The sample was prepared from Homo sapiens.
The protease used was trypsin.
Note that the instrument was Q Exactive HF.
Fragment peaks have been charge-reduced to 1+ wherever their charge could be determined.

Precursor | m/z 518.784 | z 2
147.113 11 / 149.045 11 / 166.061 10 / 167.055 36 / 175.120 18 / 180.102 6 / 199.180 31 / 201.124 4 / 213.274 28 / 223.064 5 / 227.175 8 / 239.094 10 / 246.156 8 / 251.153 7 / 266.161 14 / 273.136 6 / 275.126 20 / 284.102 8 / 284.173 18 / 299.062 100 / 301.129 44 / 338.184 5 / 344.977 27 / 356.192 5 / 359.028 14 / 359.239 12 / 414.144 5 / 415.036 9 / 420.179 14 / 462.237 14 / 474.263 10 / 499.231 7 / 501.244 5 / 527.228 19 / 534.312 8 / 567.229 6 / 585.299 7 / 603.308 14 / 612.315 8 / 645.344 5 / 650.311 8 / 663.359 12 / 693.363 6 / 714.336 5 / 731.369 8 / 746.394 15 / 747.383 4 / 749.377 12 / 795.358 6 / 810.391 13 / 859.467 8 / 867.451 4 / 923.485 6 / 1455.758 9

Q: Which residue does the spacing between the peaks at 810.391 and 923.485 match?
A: With a residue mass of 113.084, leucine or isoleucine (L/I) matches the gap of 113.094.

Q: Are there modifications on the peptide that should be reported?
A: Yes: oxidation on M3.

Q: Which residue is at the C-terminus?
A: Lysine, symbol K.

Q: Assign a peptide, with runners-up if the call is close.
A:
* ILM(+15.99)EHIHK [very high]

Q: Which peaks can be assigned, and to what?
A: 147.113 (y(1)) | 199.180 (a(2)) | 227.175 (b(2)) | 266.161 (y(2)-H2O) | 284.173 (y(2)) | 462.237 (y(7)++) | 534.312 (y(4)) | 645.344 (y(5)-H2O) | 663.359 (y(5)) | 746.394 (y(6)-CH4SO) | 810.391 (y(6)) | 923.485 (y(7))

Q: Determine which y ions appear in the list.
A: y1, y2, y4, y5, y6 and y7.